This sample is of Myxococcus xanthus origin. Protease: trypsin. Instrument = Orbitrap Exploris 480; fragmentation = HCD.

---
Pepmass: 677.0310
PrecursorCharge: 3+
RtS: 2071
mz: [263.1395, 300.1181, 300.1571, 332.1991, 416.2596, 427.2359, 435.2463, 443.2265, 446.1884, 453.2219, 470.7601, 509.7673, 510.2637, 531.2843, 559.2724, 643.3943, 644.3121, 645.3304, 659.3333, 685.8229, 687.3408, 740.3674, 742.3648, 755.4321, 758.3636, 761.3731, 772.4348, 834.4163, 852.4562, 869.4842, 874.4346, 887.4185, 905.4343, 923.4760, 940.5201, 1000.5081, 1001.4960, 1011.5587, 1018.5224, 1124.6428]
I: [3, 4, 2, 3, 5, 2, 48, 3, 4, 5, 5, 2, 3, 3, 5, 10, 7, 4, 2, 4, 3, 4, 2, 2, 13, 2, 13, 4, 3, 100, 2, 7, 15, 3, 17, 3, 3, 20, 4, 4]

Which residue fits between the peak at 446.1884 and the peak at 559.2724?
They sit 113.0840 apart, and that matches leucine or isoleucine (L/I) (residue mass 113.0841).

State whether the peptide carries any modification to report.
No modifications to list.

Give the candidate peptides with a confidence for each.
- DTTQIQAFLAAPENLQLR (prob. 99%)

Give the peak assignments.
416.26 y3
643.39 y5
772.43 y6
869.48 y7
435.25 y7²⁺
940.52 y8
470.76 y8²⁺
1011.56 y9
1124.64 y10
446.19 b4
559.27 b5
758.36 b7
905.43 b8
1018.52 b9
852.46 y7-NH3
300.12 b3-H2O
887.42 b8-H2O
1000.51 b9-H2O
1001.50 b9-NH3
332.20 AFL internal

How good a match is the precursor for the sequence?
From the calculated m/z, 677.0286, an error of +3.5 ppm follows.

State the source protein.
ABC-three component systems C-terminal domain-containing protein (MXAN_1904, Q1DB24), residues 231 to 248.